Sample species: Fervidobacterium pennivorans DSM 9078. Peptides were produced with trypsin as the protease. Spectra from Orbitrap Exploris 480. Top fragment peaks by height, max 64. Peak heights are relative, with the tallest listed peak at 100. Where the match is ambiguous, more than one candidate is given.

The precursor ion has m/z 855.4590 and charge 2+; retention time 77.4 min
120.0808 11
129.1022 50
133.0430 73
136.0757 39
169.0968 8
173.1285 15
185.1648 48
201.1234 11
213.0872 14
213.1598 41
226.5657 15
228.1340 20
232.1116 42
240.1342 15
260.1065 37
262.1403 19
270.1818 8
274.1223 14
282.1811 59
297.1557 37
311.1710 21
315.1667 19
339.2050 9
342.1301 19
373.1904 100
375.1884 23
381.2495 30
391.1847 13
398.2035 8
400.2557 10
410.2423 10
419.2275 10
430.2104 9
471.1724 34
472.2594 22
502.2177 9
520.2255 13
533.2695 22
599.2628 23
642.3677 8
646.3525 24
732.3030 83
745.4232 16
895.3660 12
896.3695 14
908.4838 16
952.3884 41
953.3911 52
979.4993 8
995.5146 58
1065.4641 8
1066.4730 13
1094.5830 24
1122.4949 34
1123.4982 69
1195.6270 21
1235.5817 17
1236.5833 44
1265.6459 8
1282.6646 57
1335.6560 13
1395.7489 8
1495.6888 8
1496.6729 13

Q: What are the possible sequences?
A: {"AGVSISTVSYVLNNTGK": 0.99}

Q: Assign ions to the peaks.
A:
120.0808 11 unknown
129.1022 50 y1-H2O
133.0430 73 unknown
136.0757 39 Y immonium
169.0968 8 unknown
173.1285 15 unknown
185.1648 48 unknown
201.1234 11 unknown
213.0872 14 unknown
213.1598 41 unknown
226.5657 15 unknown
228.1340 20 b3
232.1116 42 unknown
240.1342 15 unknown
260.1065 37 unknown
262.1403 19 unknown
270.1818 8 unknown
274.1223 14 unknown
282.1811 59 unknown
297.1557 37 b4-H2O
311.1710 21 unknown
315.1667 19 b4
339.2050 9 unknown
342.1301 19 unknown
373.1904 100 unknown
375.1884 23 internal-STVS
381.2495 30 unknown
391.1847 13 unknown
398.2035 8 unknown
400.2557 10 unknown
410.2423 10 b5-H2O
419.2275 10 y4
430.2104 9 unknown
471.1724 34 unknown
472.2594 22 unknown
502.2177 9 unknown
520.2255 13 unknown
533.2695 22 y5
599.2628 23 unknown
642.3677 8 unknown
646.3525 24 y6
732.3030 83 unknown
745.4232 16 y7
895.3660 12 unknown
896.3695 14 unknown
908.4838 16 y8
952.3884 41 unknown
953.3911 52 unknown
979.4993 8 unknown
995.5146 58 y9
1065.4641 8 unknown
1066.4730 13 unknown
1094.5830 24 y10
1122.4949 34 unknown
1123.4982 69 unknown
1195.6270 21 y11
1235.5817 17 unknown
1236.5833 44 unknown
1265.6459 8 y12-NH3
1282.6646 57 y12
1335.6560 13 unknown
1395.7489 8 y13
1495.6888 8 unknown
1496.6729 13 unknown

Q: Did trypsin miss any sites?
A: None present.

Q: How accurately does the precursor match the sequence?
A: The deviation from the calculated m/z of 855.4571 is +2.3 ppm.